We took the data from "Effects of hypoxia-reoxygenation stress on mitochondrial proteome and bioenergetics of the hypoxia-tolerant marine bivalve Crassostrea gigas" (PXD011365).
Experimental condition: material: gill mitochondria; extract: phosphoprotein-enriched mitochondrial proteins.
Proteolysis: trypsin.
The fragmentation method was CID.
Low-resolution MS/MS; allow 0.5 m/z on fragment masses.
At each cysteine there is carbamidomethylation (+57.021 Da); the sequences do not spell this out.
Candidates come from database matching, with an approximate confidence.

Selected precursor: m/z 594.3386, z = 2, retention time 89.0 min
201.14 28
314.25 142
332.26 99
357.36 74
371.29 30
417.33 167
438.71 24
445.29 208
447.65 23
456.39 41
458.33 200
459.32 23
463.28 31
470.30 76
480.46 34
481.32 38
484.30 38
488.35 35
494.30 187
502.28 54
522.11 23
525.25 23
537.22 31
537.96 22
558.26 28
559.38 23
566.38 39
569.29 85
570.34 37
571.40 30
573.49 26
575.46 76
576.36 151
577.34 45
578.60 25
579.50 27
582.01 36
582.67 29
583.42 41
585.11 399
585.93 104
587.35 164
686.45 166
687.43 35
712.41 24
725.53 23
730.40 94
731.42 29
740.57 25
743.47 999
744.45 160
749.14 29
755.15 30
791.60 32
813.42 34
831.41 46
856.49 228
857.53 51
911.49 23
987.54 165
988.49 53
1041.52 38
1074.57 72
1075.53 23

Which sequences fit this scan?
ISMIGVETPLK (prob. 0.99)

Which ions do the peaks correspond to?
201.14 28 b(2)
314.25 142 b(3)-H2O
332.26 99 b(3)
357.36 74 y(3)
371.29 30 ?
417.33 167 a(4)
438.71 24 ?
445.29 208 b(4)
447.65 23 ?
456.39 41 ?
458.33 200 y(4)
459.32 23 y(4) isotope
463.28 31 ?
470.30 76 ?
480.46 34 ?
481.32 38 ?
484.30 38 b(5)-H2O
488.35 35 ?
494.30 187 y(9) 2+
502.28 54 b(5)
522.11 23 ?
525.25 23 ?
537.22 31 ?
537.96 22 ?
558.26 28 ?
559.38 23 ?
566.38 39 ?
569.29 85 y(5)-H2O
570.34 37 ?
571.40 30 ?
573.49 26 ?
575.46 76 ?
576.36 151 ?
577.34 45 ?
578.60 25 ?
579.50 27 ?
582.01 36 ?
582.67 29 ?
583.42 41 b(6)-H2O
585.11 399 precursor-H2O 2+
585.93 104 ?
587.35 164 y(5)
686.45 166 y(6)
687.43 35 y(6) isotope
712.41 24 b(7)-H2O
725.53 23 y(7)-H2O
730.40 94 b(7)
731.42 29 b(7) isotope
740.57 25 ?
743.47 999 y(7)
744.45 160 y(7) isotope
749.14 29 ?
755.15 30 ?
791.60 32 ?
813.42 34 b(8)-H2O
831.41 46 b(8)
856.49 228 y(8)
857.53 51 y(8) isotope
911.49 23 ?
987.54 165 y(9)
988.49 53 y(9) isotope
1041.52 38 b(10)
1074.57 72 y(10)
1075.53 23 y(10) isotope

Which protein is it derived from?
Tissue alpha-L-fucosidase (CGI_10025760, K1QZW1), residues 410 to 420; the same sequence is also encoded elsewhere (other genes: 1).